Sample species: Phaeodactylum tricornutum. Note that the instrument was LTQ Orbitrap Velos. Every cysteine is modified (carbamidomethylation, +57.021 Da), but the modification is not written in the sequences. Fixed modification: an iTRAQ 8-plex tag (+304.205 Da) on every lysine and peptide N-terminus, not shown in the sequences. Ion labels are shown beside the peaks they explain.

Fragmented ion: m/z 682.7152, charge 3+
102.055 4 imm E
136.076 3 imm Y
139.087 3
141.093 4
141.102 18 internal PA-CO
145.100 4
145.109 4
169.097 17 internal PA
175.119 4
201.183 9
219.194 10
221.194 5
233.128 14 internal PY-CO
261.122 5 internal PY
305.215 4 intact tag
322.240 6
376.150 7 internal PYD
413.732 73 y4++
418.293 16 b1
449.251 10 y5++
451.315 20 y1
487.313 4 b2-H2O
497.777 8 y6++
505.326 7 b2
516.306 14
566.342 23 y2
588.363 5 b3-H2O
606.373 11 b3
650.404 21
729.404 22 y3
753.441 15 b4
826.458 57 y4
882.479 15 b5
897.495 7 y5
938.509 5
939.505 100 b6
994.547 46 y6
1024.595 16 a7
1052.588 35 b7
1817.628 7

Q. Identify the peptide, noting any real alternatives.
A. LSTFEGIPAPYDK
Probability: 99%

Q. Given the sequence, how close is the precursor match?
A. That is an error of -2.8 ppm, since the calculated m/z is 682.7171.